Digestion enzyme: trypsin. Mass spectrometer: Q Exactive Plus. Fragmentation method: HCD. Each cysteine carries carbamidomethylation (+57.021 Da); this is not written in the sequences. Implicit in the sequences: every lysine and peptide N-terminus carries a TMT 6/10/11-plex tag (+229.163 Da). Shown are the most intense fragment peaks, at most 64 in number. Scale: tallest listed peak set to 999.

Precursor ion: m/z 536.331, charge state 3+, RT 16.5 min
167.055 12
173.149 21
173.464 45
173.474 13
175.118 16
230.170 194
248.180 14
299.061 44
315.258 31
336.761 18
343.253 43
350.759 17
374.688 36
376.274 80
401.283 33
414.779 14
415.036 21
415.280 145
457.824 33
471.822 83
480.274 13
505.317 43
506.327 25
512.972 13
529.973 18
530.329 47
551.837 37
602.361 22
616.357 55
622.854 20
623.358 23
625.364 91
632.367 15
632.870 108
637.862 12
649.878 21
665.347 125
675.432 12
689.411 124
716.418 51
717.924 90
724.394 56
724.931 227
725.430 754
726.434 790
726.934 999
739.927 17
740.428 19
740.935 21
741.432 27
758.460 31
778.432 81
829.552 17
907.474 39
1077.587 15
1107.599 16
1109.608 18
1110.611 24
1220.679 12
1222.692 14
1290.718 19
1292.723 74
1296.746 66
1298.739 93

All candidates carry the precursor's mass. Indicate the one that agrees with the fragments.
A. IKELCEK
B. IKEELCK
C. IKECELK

Selected: A, IKELCEK.

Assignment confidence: secure
Ions assigned: tag ion 230.170, b3^2+ 415.280, y3 665.347, y6^2+ 632.870, b4^2+ 471.822, y4 778.432, y1 376.274, b6^2+ 616.357, precursor-H2O^3+ 530.329, b1 343.253, y2 505.317, y5 907.474, b5^2+ 551.837, a1 315.258, b2^2+ 350.759, b3 829.552